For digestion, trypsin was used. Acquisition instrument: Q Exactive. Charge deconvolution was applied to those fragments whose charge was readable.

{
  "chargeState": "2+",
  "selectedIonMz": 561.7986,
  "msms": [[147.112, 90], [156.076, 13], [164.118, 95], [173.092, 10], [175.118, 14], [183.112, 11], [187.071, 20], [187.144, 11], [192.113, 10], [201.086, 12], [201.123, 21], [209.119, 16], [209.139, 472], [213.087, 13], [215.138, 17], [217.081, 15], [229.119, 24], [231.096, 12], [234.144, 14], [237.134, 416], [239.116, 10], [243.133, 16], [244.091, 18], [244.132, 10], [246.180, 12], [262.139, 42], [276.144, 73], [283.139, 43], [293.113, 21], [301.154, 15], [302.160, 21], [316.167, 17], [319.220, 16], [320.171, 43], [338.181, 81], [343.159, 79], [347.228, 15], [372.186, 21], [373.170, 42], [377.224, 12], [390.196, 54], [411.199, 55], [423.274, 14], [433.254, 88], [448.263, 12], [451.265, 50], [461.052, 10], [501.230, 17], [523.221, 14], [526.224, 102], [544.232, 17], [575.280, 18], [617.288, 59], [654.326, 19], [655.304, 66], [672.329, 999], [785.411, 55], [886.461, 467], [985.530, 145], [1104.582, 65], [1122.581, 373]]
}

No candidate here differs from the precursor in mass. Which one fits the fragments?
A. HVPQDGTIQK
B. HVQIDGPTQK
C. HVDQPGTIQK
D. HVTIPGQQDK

Select D (HVTIPGQQDK). Per candidate, the matched b and y ions number 4 for A, 4 for B, 4 for C and 11 for D.

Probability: 0.99
Fragment annotation: y6+ at 672.33; a2+ at 209.14; y8+ at 886.46; b2+ at 237.13; precursor+ at 1122.58; y9+ at 985.53; internal PGQQD at 526.22; y1+ at 147.11; b4-H2O+ at 433.25; b3+ at 338.18; y6-NH3+ at 655.30; y7+ at 785.41; internal PGQQ at 411.20; y3+ at 390.20; b4+ at 451.27; b3-H2O+ at 320.17; internal PGQ at 283.14; y3-NH3+ at 373.17; y2+ at 262.14; internal VT at 201.12; y3-H2O+ at 372.19; internal QD at 244.09; y5+ at 575.28; internal TI at 215.14; y4-NH3+ at 501.23; internal TI-CO at 187.14; internal VT-H2O at 183.11; y2-H2O+ at 244.13